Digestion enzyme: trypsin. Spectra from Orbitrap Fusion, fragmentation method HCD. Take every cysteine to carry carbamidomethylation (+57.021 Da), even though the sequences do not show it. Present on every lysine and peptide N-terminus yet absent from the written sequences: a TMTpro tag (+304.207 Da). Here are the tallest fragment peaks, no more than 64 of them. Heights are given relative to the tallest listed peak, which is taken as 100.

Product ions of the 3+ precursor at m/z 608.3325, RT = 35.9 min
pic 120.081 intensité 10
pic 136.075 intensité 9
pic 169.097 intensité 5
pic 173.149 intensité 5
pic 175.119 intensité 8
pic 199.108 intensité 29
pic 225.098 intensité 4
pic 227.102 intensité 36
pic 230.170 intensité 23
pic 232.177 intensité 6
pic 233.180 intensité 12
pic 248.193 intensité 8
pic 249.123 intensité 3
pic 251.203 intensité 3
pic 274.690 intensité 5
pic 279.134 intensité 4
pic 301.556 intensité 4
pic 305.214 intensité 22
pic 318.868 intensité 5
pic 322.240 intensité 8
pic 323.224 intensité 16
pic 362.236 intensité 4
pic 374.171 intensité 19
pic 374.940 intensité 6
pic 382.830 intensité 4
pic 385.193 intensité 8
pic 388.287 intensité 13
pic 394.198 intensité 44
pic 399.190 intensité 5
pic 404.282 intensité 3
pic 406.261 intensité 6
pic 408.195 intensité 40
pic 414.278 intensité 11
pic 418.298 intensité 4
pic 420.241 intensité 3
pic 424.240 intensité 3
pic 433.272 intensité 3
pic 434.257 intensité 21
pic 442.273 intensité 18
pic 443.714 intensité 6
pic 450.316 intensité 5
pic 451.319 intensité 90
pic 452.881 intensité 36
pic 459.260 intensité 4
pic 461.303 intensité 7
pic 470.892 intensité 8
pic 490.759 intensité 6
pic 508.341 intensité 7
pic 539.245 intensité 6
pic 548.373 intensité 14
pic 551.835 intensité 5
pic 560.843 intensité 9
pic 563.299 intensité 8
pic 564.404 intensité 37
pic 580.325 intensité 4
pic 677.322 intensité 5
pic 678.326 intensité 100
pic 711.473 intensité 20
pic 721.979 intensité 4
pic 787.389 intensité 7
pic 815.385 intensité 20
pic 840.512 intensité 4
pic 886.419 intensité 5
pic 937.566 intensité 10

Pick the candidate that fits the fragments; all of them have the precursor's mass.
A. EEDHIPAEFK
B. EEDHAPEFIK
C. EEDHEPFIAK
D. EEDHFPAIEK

Option B: EEDHAPEFIK.

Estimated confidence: near certain
Assignments: F immonium at 120.08; internal AP at 169.10; internal PE-CO at 199.11; internal PE at 227.10; cleaved tag at 305.21; internal PEF at 374.17; b4-H2O²⁺ at 399.19; a1 at 406.26; b4²⁺ at 408.20; b1 at 434.26; b5²⁺ at 443.71; y1 at 451.32; b2 at 563.30; y2 at 564.40; b3 at 678.33; y3 at 711.47; a4 at 787.39; b4 at 815.39; y4 at 840.51; b5 at 886.42; y5 at 937.57